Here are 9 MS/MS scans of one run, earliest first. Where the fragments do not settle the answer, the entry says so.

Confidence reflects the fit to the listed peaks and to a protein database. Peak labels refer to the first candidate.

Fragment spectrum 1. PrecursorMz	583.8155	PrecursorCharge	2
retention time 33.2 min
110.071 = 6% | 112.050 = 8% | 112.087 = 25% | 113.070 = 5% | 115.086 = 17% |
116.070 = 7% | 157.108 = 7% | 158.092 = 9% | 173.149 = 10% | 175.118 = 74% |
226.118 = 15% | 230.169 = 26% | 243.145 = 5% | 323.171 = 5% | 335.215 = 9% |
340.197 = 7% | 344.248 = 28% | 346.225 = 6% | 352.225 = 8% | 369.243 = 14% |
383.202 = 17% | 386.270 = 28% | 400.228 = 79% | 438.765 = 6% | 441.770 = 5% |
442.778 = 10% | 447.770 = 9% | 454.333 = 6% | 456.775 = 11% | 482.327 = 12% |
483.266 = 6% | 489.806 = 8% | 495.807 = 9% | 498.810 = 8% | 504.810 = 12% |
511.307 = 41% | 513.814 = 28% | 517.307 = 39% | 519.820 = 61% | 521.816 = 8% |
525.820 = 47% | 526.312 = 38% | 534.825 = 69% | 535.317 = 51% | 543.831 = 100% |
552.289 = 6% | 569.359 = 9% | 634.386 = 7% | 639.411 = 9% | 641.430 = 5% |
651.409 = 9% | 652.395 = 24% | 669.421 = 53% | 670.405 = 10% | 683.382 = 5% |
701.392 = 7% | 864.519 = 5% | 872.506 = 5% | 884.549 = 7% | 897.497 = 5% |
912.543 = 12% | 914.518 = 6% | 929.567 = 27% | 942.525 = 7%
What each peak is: 112.087 imm R-NH3; 157.108 y1-H2O; 158.092 y1-NH3; 175.118 y1; 230.169 intact tag; 335.215 b4-H3PO4++; 383.202 y3-NH3; 386.270 b1; 400.228 y3; 447.770 b6-H3PO4++; 482.327 b2-NH3; 483.266 y4-H3PO4; 534.825 precursor-H3PO4++; 569.359 b3-NH3; 669.421 b4-H3PO4; 683.382 y6-H3PO4
What it could be:
* (tmt)-RLST(ph)PQR [secure]
Explained intensity: 36%; Bond coverage: 3 of 6; From protein: Protein AHNAK2 (AHNAK2, Q8IVF2); Species: Homo sapiens; Precursor neutral mass: 1165.616 Da; Order not fixed by the main ion series: L2-T4, P5-Q6

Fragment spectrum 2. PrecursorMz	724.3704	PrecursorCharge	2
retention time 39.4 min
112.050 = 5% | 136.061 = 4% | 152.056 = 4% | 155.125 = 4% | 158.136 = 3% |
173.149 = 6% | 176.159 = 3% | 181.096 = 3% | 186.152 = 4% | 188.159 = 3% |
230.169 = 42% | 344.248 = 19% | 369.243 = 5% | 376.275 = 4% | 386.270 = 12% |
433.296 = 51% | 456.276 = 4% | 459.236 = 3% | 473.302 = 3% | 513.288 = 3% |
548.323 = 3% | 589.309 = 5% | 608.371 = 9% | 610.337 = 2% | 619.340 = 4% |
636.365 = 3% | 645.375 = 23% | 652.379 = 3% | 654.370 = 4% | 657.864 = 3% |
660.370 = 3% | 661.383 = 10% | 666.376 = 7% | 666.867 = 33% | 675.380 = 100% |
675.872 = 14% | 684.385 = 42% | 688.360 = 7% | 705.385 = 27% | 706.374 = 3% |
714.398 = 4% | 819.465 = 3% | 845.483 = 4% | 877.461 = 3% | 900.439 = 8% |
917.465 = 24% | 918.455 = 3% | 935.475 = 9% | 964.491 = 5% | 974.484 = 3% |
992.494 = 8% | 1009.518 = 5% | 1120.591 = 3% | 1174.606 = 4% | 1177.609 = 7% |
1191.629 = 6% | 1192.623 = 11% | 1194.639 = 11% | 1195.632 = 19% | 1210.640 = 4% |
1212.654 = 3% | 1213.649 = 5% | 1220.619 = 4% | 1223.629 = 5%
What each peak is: 230.169 intact tag; 376.275 y1; 386.270 b1; 433.296 y2; 456.276 b2-NH3; 459.236 b6-H3PO4++; 473.302 b2; 548.323 y3; 608.371 a3; 619.340 b3-NH3; 636.365 b3; 645.375 y4; 675.380 precursor-H3PO4++; 705.385 b4-H3PO4; 714.398 y5-H3PO4; 877.461 y6-H3PO4; 917.465 b6-H3PO4; 964.491 y7-H3PO4; 974.484 b7-H3PO4
What it could be:
* (tmt)-RSYS(ph)PDGK(tmt) [secure]
Explained intensity: 50%; Bond coverage: 7 of 7; From protein: Matrin-3 (MATR3, P43243); Species: Homo sapiens; Precursor neutral mass: 1446.726 Da; Order not fixed by the main ion series: none

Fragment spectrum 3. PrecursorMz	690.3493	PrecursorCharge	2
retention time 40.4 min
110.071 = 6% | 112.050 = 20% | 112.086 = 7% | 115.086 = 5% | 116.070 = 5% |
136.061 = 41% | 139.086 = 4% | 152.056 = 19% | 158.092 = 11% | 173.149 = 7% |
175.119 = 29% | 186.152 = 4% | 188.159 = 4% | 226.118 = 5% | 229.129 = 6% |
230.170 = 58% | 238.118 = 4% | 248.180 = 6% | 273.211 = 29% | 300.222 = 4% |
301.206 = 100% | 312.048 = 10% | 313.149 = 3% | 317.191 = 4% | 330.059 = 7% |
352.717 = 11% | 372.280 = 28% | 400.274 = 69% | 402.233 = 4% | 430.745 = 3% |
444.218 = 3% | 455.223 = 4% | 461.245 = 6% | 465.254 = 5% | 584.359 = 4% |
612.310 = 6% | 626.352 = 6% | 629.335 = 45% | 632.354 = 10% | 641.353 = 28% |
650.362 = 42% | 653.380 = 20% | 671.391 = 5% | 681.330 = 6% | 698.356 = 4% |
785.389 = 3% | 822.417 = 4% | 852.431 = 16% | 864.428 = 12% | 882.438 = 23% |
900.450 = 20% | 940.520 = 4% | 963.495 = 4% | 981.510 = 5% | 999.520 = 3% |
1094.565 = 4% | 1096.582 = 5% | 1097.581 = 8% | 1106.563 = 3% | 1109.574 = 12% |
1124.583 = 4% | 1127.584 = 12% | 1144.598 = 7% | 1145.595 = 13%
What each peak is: 112.086 imm R-NH3; 158.092 y1-NH3; 175.119 y1; 226.118 internal PAG; 229.129 y2-NH3; 230.170 intact tag; 273.211 a1; 301.206 b1; 313.149 internal PAGS; 317.191 y3; 372.280 a2; 400.274 b2; 444.218 y5-NH3; 455.223 internal PAGSAA; 461.245 y5; 584.359 b4; 612.310 y7-NH3; 629.335 y7; 641.353 precursor-H3PO4++; 653.380 b5-H3PO4; 698.356 y8-H3PO4; 785.389 y9-H3PO4; 882.438 y10-H3PO4; 981.510 y11-H3PO4
What it could be:
* (tmt)-AVPSS(ph)PAGSAAR [secure]
Explained intensity: 58%; Bond coverage: 7 of 11; From protein: Coiled-coil domain-containing protein 117 (CCDC117, Q8IWD4); Species: Homo sapiens; Precursor neutral mass: 1378.684 Da; Order not fixed by the main ion series: P3-S4, P6-A7, G8-S9

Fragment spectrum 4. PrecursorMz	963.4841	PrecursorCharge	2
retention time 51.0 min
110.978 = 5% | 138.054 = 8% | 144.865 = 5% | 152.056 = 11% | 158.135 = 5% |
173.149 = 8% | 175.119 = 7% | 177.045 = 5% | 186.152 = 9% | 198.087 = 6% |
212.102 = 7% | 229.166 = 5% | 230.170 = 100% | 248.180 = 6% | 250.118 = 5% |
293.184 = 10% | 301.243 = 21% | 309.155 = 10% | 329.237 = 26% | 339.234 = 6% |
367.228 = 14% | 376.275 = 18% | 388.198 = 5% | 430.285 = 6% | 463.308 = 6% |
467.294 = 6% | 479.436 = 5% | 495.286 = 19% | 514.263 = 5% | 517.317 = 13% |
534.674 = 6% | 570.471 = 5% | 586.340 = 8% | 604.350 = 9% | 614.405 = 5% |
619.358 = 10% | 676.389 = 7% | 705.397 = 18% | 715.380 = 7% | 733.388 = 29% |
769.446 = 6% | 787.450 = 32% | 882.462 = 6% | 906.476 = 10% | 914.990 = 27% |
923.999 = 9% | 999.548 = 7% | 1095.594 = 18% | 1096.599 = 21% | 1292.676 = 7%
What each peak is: 230.170 intact tag; 301.243 a1; 309.155 internal PPN; 329.237 b1; 376.275 y1; 430.285 b2; 463.308 y2; 517.317 b3; 586.340 b4-H2O; 604.350 b4; 619.358 y4-H3PO4; 705.397 a5; 715.380 b5-H2O; 733.388 b5; 787.450 y6-H3PO4; 1095.594 y9-H3PO4; 1096.599 y9-H3PO4 13C
What it could be:
* (tmt)-VTSSEPPNPASS(ph)SK(tmt) [uncertain]
* (tmt)-VTSSEPPNPAS(ph)SSK(tmt) [uncertain]
From protein: UBX domain-containing protein 4 (UBXN4, Q92575); Species: Homo sapiens; Precursor neutral mass: 1924.954 Da

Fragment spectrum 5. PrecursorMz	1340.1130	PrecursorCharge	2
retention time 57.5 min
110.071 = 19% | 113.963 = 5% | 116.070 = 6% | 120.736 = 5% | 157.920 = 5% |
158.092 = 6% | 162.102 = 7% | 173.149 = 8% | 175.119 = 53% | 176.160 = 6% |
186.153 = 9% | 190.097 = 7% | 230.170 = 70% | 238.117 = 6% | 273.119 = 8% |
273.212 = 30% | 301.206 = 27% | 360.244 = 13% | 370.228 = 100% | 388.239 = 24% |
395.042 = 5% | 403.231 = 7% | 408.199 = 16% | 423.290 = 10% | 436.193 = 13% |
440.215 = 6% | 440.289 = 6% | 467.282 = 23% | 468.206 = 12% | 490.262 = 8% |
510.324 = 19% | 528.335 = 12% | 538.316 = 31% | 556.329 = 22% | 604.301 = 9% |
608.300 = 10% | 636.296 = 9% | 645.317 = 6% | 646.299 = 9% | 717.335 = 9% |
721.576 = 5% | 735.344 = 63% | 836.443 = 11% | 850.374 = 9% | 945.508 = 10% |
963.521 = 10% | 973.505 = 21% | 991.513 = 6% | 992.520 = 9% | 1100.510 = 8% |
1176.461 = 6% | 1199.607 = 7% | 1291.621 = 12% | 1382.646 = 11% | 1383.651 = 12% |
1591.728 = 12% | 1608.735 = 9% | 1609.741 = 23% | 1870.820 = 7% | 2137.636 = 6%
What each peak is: 110.071 imm H; 158.092 y1-NH3; 175.119 y1; 230.170 intact tag; 273.119 y2-NH3; 273.212 a1; 301.206 b1; 370.228 b2-H3PO4; 403.231 y3; 436.193 internal PGSGH; 440.215 a2; 467.282 b3-H3PO4; 468.206 b2; 490.262 y4; 538.316 b4-H3PO4; 604.301 y5; 608.300 a4; 636.296 b4; 717.335 y6-H2O; 735.344 y6; 836.443 b8-H3PO4; 850.374 y7; 973.505 b9-H3PO4; 1100.510 y9; 1199.607 b11-H3PO4; 1382.646 y13; 1383.651 y13 13C; 1591.728 y15-NH3; 1608.735 y15
What it could be:
* (tmt)-AS(ph)PAPGSGHPEGPGAHLDMNSLDR [secure]
Explained intensity: 67%; Bond coverage: 12 of 23; From protein: Mitochondrial import receptor subunit TOM70 (TOMM70, O94826); Species: Homo sapiens; Precursor neutral mass: 2678.211 Da; Order not fixed by the main ion series: P3-A4, P5-H9, P10-E11, G12-A15, H16-L17, L22-D23

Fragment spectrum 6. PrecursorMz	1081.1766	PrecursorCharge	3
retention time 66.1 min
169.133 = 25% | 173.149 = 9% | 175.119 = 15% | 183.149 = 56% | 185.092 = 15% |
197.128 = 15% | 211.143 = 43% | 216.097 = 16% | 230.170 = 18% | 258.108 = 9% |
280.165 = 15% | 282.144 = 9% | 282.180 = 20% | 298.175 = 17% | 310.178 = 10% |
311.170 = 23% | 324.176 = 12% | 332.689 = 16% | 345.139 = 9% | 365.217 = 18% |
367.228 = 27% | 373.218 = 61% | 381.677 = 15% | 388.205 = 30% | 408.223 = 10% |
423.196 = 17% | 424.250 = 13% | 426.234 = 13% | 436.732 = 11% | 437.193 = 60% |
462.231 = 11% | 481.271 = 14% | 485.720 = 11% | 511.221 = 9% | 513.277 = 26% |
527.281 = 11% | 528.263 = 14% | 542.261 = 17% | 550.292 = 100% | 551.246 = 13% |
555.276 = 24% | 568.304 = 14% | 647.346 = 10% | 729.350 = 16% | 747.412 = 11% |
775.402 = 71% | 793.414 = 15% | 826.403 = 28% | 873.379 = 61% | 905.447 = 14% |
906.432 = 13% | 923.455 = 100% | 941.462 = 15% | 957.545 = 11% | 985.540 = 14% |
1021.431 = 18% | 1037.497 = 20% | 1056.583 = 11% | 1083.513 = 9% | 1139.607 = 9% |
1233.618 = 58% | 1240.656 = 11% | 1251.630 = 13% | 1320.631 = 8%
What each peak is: 169.133 internal PV-CO; 175.119 y1; 183.149 internal PL-CO; 185.092 internal PS; 197.128 internal PV; 211.143 internal PL; 216.097 internal SQ; 230.170 intact tag; 258.108 internal QE; 280.165 internal PLS-H2O; 282.144 internal PPS; 282.180 internal PLA; 298.175 internal PLS; 311.170 internal PVN; 324.176 b5-H3PO4++; 345.139 internal SQE; 367.228 b1; 373.218 y3; 388.205 b6-H3PO4++; 408.223 internal PVNP; 424.250 b2; 426.234 internal PLSQ; 436.732 b7-H3PO4++; 437.193 b6++; 462.231 y9-H3PO4++; 481.271 b3; 485.720 b7++; 511.221 y9++; 513.277 y5-H3PO4; 542.261 b8++; 550.292 b4-H3PO4; 555.276 internal PLSQE; 647.346 b5-H3PO4; 729.350 y7-H3PO4; 775.402 b6-H3PO4; 826.403 y8-H3PO4; 873.379 b6; 923.455 y9-H3PO4; 985.540 b8-H3PO4; 1021.431 y9; 1037.497 y10-H3PO4; 1056.583 b9-H3PO4; 1083.513 b8; 1233.618 y12-H3PO4
What it could be:
* (tmt)-HGGS(ph)PQPLATTPLSQEPVNPPSEAS(ph)PTR [secure]
Explained intensity: 82%; Bond coverage: 9 of 27; From protein: Serine/arginine repetitive matrix protein 2 (SRRM2, Q9UQ35); Species: Homo sapiens; Precursor neutral mass: 3240.508 Da; Order not fixed by the main ion series: S4-Q6, A9-N19, P20-S25, P26-T27

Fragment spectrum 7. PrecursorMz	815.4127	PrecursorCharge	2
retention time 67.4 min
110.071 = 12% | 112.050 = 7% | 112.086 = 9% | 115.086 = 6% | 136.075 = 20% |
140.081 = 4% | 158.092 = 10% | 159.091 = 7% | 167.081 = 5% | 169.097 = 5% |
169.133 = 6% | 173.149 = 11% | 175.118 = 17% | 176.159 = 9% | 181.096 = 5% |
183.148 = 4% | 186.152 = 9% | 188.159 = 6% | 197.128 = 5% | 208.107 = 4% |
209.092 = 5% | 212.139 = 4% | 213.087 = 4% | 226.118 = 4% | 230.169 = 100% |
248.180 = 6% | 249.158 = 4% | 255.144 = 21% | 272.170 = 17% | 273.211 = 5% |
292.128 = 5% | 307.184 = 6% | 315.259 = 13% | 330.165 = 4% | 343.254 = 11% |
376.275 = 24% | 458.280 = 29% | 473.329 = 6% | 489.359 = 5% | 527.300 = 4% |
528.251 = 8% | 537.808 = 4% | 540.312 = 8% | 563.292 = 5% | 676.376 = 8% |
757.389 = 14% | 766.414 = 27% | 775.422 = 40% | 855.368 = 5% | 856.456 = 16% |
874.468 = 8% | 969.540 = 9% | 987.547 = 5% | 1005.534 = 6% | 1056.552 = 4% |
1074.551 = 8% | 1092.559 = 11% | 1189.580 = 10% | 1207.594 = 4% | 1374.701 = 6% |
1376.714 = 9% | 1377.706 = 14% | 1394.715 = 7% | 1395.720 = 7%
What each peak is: 112.086 imm R-NH3; 136.075 imm Y; 158.092 y1-NH3; 175.118 y1; 230.169 intact tag; 255.144 y2-NH3; 272.170 y2; 315.259 a1; 330.165 internal TEV; 343.254 b1; 458.280 b2; 527.300 b3-H3PO4; 563.292 y4; 676.376 y5; 757.389 b5-H3PO4; 766.414 precursor-H3PO4++; 855.368 b5; 856.456 b6-H3PO4; 969.540 b7-H3PO4; 1005.534 y8; 1074.551 y9-H3PO4; 1189.580 y10-H3PO4
What it could be:
* (tmt)-IDS(ph)TEVIYQPR [probable]
Explained intensity: 53%; Bond coverage: 8 of 10; From protein: Serine/threonine-protein kinase STK11 (STK11, Q15831); Species: Homo sapiens; Precursor neutral mass: 1628.811 Da; Order not fixed by the main ion series: T4-E5, Y8-Q9

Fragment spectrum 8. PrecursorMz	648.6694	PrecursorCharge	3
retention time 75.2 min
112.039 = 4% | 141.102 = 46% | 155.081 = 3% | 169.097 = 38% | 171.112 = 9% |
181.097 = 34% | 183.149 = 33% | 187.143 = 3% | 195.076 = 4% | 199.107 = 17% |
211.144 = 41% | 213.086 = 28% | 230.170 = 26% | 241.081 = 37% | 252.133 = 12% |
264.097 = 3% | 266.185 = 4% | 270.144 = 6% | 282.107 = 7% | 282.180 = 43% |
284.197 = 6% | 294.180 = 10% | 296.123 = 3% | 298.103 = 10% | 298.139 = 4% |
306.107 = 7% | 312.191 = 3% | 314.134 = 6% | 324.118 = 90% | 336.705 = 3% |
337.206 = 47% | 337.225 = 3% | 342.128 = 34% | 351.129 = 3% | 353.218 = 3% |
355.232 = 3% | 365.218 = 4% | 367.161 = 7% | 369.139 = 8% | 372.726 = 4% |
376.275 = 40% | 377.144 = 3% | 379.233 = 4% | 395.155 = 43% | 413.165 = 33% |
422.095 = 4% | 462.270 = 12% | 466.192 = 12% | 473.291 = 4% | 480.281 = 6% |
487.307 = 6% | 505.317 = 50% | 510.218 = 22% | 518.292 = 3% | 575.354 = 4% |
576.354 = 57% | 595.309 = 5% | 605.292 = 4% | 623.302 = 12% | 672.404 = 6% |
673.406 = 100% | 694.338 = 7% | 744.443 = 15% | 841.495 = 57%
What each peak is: 141.102 internal AP-CO; 169.097 internal AP; 171.112 internal PT-CO; 181.097 internal PT-H2O; 183.149 internal PL-CO; 199.107 internal PT; 211.144 internal PL; 230.170 intact tag; 241.081 b2-H3PO4; 252.133 internal TAP-H2O; 270.144 internal TAP; 282.180 internal APL; 294.180 internal PTI-H2O; 298.139 internal PAE; 312.191 internal PTI; 337.206 y4++; 342.128 b3-H3PO4; 353.218 internal APLA; 372.726 y5++; 376.275 y1; 379.233 internal PLAP; 413.165 b4-H3PO4; 422.095 b3-H2O; 480.281 internal PLAPT; 487.307 y2-H2O; 505.317 y2; 510.218 b5-H3PO4; 576.354 y3; 623.302 b6-H3PO4; 673.406 y4; 694.338 b7-H3PO4; 744.443 y5; 841.495 y6
What it could be:
* (ac)-S(ph)ETAPLAPTIPAPAEK(tmt) [probable]
* (ac)-SET(ph)APLAPTIPAPAEK(tmt) [outside chance]
Explained intensity: 74%; Bond coverage: 6 of 15; From protein: Histone H1.3 (H1-3, P16402); Species: Homo sapiens; Precursor neutral mass: 1942.986 Da; Order not fixed by the main ion series: S1-I10

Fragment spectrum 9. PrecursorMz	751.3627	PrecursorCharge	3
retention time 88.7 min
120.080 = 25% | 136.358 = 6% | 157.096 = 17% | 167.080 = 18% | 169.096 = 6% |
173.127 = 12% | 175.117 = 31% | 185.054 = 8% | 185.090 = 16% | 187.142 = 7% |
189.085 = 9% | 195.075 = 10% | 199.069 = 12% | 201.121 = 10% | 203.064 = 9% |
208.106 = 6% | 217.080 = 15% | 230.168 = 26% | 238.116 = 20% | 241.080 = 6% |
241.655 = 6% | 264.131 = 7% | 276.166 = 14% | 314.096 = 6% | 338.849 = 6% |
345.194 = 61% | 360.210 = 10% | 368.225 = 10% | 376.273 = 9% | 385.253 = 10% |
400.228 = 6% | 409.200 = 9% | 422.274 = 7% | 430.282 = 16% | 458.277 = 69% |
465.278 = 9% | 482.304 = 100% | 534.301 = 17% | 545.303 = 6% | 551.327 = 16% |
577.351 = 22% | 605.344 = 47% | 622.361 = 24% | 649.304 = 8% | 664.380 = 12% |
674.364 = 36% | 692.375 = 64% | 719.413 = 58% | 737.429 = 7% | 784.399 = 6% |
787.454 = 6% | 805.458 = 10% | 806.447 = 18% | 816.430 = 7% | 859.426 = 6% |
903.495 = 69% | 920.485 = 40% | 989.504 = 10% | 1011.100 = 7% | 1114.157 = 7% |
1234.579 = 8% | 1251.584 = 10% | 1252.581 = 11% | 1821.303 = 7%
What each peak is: 120.080 imm F; 157.096 internal PS-CO; 167.080 internal PS-H2O; 169.096 internal PA; 173.127 internal SL-CO; 175.117 y1; 185.054 internal DS-H2O; 185.090 internal PS; 189.085 internal SE-CO; 199.069 internal SE-H2O; 201.121 internal SL; 203.064 internal DS; 217.080 internal SE; 230.168 intact tag; 241.655 y4++; 276.166 y5-H3PO4++; 345.194 b1; 360.210 y7-H3PO4++; 368.225 y3-NH3; 385.253 y3; 409.200 y7++; 430.282 a2; 458.277 b2; 465.278 y4-NH3; 482.304 y4; 551.327 y5-H3PO4; 577.351 a3; 605.344 b3; 622.361 y6-H3PO4; 649.304 y5; 664.380 a4; 674.364 b4-H2O; 692.375 b4; 719.413 y7-H3PO4; 787.454 b5-H2O; 805.458 b5; 806.447 y8-H3PO4; 903.495 y9-H3PO4; 920.485 b6; 989.504 b7-H2O; 1251.584 b9; 1252.581 b9 13C
What it could be:
* (tmt)-DLFSLDSEDPSPAS(ph)PPLR [secure]
Explained intensity: 85%; Bond coverage: 12 of 17; From protein: PAXIP1-associated glutamate-rich protein 1 (PAGR1, Q9BTK6); Species: Homo sapiens; Precursor neutral mass: 2251.066 Da; Order not fixed by the main ion series: S7-D9, P10-S11, P12-A13, P16-L17

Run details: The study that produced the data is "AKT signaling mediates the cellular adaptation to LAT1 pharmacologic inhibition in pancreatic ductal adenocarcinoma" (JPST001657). In terms of species, the sample is from Homo sapiens. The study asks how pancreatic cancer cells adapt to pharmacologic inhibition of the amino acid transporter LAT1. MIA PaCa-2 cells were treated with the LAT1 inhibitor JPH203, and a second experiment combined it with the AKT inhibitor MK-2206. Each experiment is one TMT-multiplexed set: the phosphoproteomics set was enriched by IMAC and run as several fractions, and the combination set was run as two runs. The peptides come from proteins digested with trypsin. Acquired on Q Exactive.